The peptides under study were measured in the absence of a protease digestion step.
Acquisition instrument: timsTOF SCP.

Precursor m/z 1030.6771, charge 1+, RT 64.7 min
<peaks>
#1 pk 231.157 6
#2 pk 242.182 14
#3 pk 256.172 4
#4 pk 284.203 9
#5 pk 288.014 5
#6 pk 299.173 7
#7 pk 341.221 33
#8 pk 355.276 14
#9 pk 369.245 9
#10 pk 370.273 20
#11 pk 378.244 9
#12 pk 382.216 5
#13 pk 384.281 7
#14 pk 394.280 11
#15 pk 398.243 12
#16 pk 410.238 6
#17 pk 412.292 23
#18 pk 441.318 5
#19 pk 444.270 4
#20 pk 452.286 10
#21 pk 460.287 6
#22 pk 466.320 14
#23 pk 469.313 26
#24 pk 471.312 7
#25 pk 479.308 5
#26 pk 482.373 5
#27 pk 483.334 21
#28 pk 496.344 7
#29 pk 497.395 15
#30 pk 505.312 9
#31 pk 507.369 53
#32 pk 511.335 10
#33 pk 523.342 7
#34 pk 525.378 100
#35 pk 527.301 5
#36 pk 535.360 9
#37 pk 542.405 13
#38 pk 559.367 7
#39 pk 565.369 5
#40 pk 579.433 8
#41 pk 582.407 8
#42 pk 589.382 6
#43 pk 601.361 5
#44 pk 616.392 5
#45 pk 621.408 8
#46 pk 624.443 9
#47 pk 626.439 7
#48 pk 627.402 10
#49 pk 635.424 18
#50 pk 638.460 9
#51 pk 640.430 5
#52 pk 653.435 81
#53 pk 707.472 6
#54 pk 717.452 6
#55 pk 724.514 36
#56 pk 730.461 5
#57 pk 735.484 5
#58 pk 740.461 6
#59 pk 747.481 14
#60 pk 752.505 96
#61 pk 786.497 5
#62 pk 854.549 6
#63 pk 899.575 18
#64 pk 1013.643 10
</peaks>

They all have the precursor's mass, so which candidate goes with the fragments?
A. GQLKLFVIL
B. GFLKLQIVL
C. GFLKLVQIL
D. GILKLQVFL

(D)
Matched b and y fragment ions: 3 for A, 2 for B, 3 for C and 8 for D.

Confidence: 98%
Fragment matches:
mz,ion
284.203,b3
341.221,internal LQV
355.276,internal ILK
378.244,y3
394.280,b4-H2O
412.292,b4
469.313,internal KLQV
483.334,internal LKLQ
507.369,b5-H2O
525.378,b5
635.424,b6-H2O
653.435,b6
724.514,a7
730.461,y6-NH3
735.484,b7-NH3
747.481,y6
752.505,b7
899.575,b8
1013.643,precursor-NH3